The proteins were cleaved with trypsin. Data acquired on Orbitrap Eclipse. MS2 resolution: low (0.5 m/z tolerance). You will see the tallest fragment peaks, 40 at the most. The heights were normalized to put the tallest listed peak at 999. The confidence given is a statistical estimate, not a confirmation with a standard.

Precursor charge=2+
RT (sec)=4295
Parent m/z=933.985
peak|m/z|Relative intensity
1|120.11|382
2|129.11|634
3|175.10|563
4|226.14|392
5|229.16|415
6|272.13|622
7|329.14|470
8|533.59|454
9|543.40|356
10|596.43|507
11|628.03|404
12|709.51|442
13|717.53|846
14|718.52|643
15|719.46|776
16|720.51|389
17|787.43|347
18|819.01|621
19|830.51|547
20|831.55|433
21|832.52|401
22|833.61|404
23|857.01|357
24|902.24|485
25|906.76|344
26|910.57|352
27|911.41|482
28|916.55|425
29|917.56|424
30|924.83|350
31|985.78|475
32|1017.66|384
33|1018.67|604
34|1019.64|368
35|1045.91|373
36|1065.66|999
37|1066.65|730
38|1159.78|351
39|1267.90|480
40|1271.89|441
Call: DYM(ox)AVLIKDDGTLQLR - 90%
Molecular formula: C81H135N21O27S
Calculated monoisotopic mass: 1865.9557 Da
Bond coverage: 5 of 15
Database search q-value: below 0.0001
Order not shown by the fragments: D1-V5, I7-K8, D10-L15
Peak identities:
175.10  y1 +R
917.56  y8
1271.89  y11 +LIK
596.43  b5
709.51  b6 +L
1065.66  b9 +IKD
533.59  b9^2
924.83  p-H2O^2
1066.65  b9 iso1